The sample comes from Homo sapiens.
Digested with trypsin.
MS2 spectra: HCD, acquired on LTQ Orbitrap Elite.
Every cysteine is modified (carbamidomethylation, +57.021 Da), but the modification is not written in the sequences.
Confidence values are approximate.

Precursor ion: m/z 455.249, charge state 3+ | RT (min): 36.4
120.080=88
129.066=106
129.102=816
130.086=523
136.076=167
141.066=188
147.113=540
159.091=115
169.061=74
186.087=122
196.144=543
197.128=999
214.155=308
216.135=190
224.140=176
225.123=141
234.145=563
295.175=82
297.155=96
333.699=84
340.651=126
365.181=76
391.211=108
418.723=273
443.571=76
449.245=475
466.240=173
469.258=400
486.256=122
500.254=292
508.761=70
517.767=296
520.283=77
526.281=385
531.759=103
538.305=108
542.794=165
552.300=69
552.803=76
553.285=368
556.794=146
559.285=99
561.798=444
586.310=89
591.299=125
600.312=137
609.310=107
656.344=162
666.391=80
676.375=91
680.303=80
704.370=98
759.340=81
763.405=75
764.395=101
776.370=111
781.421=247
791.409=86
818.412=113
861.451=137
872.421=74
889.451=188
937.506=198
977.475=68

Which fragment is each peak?
y1 +K at 147.11, y2 +S at 234.15, y5 +RYI at 666.39, y5^2+ at 333.70, y6 +D at 781.42, y6^2+ at 391.21, y8 +GV at 937.51, y8^2+ at 469.26, y9^2+ +N at 526.28, y10^2+ +A at 561.80, b11^2+ at 609.31, y1-18 at 129.10, y1-17 at 130.09, y2-18 at 216.14, y6-18 at 763.41, y6-17 at 764.40, y9-17^2+ at 517.77, y10-17^2+ at 553.29, b2-18 at 224.14, b2-17 at 225.12, b3-18 at 295.18, b5-18 at 466.24, b8-18^2+ at 418.72, b9-18^2+ at 500.25, b10-18^2+ at 556.79, b11-18^2+ at 600.31, a2 at 214.16, precursor-18^3+ at 449.25, internal AN at 186.09, internal RYIS at 520.28, immonium Y at 136.08

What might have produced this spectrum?
QLANGVDRYISK - 0.99